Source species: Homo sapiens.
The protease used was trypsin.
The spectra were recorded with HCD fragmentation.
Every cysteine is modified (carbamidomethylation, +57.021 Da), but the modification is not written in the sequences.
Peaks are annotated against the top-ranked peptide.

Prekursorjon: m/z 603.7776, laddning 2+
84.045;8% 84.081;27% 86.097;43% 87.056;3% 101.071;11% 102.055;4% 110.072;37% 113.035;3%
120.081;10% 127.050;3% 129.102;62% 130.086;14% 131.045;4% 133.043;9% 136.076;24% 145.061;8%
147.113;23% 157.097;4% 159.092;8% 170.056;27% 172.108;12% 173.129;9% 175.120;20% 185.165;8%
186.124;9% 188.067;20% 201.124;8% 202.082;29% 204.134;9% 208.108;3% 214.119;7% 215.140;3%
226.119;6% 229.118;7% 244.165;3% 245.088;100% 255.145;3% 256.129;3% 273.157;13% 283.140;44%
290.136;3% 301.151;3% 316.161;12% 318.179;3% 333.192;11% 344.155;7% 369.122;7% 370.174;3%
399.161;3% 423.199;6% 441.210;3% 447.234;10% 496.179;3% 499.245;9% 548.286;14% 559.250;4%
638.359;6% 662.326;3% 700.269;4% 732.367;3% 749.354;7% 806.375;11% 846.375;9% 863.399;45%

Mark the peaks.
84.08: imm. K-17
87.06: imm. N
129.10: y1-18
130.09: y1-17
131.05: b1
147.11: y1
159.09: imm. W
170.06: b2-18
188.07: b2
202.08: internal GGS
214.12: internal GGV
245.09: b3
301.15: internal VGGS
316.16: y2-17
333.19: y2
344.16: b4
423.20: y8-18^2
447.23: y3
548.29: y4
662.33: y5
749.35: y6
806.38: y7
846.38: y8-17
863.40: y8

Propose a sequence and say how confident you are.
[Carbamyl]-SGGVGGSNTNWK (prob. 99%)